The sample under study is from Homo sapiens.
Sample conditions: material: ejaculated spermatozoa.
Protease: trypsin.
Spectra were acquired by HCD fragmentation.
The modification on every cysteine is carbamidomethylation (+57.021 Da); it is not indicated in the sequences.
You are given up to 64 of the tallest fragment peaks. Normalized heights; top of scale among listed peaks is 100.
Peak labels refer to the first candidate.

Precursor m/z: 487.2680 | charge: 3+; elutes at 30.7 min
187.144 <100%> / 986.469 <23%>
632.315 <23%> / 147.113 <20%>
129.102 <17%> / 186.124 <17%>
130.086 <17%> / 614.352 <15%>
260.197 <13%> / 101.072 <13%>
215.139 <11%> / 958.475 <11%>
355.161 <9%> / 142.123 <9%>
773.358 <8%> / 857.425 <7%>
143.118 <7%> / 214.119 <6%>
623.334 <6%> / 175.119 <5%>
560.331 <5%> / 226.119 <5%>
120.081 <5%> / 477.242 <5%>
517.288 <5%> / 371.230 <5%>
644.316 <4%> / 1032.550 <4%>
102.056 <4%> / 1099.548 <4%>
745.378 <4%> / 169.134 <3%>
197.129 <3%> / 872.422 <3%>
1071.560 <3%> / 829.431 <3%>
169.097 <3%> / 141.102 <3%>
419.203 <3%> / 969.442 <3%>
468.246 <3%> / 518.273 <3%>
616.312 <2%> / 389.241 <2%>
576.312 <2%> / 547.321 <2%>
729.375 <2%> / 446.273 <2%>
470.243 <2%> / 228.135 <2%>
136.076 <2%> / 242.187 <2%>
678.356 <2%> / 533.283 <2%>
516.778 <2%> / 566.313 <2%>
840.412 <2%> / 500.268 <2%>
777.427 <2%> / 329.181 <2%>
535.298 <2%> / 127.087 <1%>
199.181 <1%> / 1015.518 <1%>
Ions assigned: 147.113 (y(1)), 260.197 (y(2)), 389.241 (y(3)), 614.352 (y(5)), 729.375 (y(6)), 1032.550 (y(8)), 516.778 (y(8)^2+), 566.313 (y(9)^2+), 623.334 (y(10)^2+), 215.139 (b(2)), 329.181 (b(3)), 1071.560 (b(9)), 129.102 (y(1)-18), 130.086 (y(1)-17), 242.187 (y(2)-18), 371.230 (y(3)-18), 500.268 (y(4)-17), 1015.518 (y(8)-17), 197.129 (b(2)-18), 187.144 (a(2)), 186.124 (internal-NV-28), 214.119 (internal-NV), 226.119 (internal-PQ), 228.135 (internal-IN), 355.161 (internal-PQE), 419.203 (internal-FRD), 468.246 (internal-PQEI), 517.288 (internal-NVFR), 518.273 (internal-VFRD), 101.072 (Q immonium), 102.056 (E immonium), 120.081 (F immonium)
Peptide: TINVFRDPQEIK [0.99]
Elemental formula: C65H106N18O20 | Matched intensity: 66% | Bonds covered: 8 of 11 | Protein match: Dynein axonemal intermediate chain 2 (DNAI2, Q9GZS0) | Position in protein: 151-162 | Taxon: Homo sapiens